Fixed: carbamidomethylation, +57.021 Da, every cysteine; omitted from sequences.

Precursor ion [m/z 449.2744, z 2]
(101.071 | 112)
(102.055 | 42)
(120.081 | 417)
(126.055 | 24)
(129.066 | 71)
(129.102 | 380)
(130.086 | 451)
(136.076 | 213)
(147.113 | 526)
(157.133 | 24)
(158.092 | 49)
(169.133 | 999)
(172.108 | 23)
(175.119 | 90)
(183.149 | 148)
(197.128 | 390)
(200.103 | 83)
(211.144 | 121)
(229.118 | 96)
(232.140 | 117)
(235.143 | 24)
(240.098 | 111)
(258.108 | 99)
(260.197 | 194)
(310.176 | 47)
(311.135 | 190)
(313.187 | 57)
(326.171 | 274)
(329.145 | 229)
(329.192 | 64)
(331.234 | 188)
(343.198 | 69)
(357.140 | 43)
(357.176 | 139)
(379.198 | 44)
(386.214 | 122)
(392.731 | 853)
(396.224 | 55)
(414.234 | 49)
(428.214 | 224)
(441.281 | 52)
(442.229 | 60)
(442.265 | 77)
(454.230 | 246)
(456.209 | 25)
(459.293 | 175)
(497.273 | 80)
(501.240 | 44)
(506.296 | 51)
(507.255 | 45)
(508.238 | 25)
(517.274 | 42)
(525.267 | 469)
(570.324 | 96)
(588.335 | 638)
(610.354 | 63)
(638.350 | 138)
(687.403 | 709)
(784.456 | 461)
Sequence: IPVEQAIK (confidence 99%)
Modifications: none
Formula: C41H72N10O12
Monoisotopic mass: 896.5331 Da
Mass error: +1.3 ppm
Share of listed intensity explained: 83%
Bonds covered: 7 of 7
Neutral mass: 896.534 Da
Order taken from the database: none
Ion assignments:
ion	m/z
y1 +K	147.113
y2 +I	260.197
y3 +A	331.234
y4 +Q	459.293
y5 +E	588.335
y6 +V	687.403
y7 +P	784.456
y7 2+	392.731
b2 +IP	211.144
b6	638.350
y1-H2O	129.102
y1-NH3	130.086
y4-H2O	441.281
y4-NH3	442.265
y5-H2O	570.324
a2	183.149
a6	610.354
internal PV-CO	169.133
internal QA-CO	172.108
internal PV	197.128
internal QA	200.103
internal VE	229.118
internal EQ-H2O	240.098
internal EQ	258.108
internal EQA-H2O	311.135
internal QAI	313.187
internal PVE	326.171
internal EQA	329.145
internal VEQ	357.176
internal VEQA	428.214
internal EQAI	442.229
internal PVEQ	454.230
internal PVEQA	525.267
Imm-Q	101.071
Imm-E	102.055

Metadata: Sample source (organism): Synechococcus elongatus PCC 7942 = FACHB-805. The study examines how thylakoid membranes and photosynthetic complexes are formed in the cyanobacterium Synechococcus elongatus PCC 7942. Thylakoid biogenesis was modulated by light: cultures were grown 14 days under growth light or high light, then the high-light culture was moved to low light for 5 days. Thylakoid membrane proteomes were compared across these stages by label-free quantification. Protease used: trypsin. Analysis was carried out on Q Exactive.